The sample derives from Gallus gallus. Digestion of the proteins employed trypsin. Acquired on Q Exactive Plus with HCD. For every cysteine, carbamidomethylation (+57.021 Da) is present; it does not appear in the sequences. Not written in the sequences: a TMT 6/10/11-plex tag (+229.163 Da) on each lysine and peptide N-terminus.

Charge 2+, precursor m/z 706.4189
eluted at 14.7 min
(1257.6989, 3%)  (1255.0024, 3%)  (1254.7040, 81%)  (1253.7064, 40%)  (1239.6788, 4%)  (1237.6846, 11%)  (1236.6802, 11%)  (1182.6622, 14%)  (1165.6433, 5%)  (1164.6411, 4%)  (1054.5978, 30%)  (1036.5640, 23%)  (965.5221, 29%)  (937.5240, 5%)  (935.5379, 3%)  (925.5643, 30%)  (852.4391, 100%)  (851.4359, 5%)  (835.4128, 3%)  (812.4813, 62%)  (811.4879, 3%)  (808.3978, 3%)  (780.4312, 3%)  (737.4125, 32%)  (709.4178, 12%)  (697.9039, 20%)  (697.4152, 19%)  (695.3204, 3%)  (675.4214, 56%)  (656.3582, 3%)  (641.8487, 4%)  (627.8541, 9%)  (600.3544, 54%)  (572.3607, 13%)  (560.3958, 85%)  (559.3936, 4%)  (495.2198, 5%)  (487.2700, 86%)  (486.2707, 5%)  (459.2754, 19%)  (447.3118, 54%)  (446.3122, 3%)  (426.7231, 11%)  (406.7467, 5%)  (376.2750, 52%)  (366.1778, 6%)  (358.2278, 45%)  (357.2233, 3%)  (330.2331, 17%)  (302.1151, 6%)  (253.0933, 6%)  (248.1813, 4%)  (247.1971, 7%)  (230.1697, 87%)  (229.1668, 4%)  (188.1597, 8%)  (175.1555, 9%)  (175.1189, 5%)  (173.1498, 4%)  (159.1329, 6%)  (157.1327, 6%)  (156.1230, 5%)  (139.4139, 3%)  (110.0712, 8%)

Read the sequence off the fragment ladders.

The precursor m/z of 706.4189 at charge 2+ translates to a neutral mass of 1410.823 Da.

y ions, from the C-terminus, starting at water plus a proton (19.018):
y1 376.2750: +357.2572 = K(+229.16)
y2 447.3118: +71.0368 = A
y3 560.3958: +113.0840 = L/I
y4 675.4214: +115.0256 = D
y5 812.4813: +137.0599 = H
y6 925.5643: +113.0830 = L/I
y7 1054.5978: +129.0335 = E
Between the last y ion and the whole peptide (MH+): 357.23 = Q with the terminal +229.16

Starting from a proton (1.007), the b series reads from the N-terminus:
b1 358.2278: +357.2205 = Q with the terminal +229.16
b2 487.2700: +129.0422 = E
b3 600.3544: +113.0844 = L/I
b4 737.4125: +137.0581 = H
b5 852.4391: +115.0266 = D
b6 965.5221: +113.0830 = L/I
b7 1036.5640: +71.0419 = A
Delta mass, final b ion to full peptide (MH+ minus water): 357.26 = K(+229.16)

Peptide: QELHDIAK | calculated mass: 1410.824 Da. The ladders do not distinguish L from I.

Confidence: almost certain, 99%
Matched peaks: 110.0712 is Imm-H, 230.1697 is cleaved tag, 253.0933 is HD internal, 330.2331 is a1, 358.2278 is b1, 366.1778 is LHD internal, 376.2750 is y1, 406.7467 is y5^2, 426.7231 is b5^2, 447.3118 is y2, 459.2754 is a2, 487.2700 is b2, 495.2198 is ELHD internal, 560.3958 is y3, 572.3607 is a3, 600.3544 is b3, 675.4214 is y4, 697.4152 is precursor-18^2, 697.9039 is precursor-17^2, 709.4178 is a4, 737.4125 is b4, 812.4813 is y5, 835.4128 is b5-17, 852.4391 is b5, 925.5643 is y6, 937.5240 is a6, 965.5221 is b6, 1036.5640 is b7, 1054.5978 is y7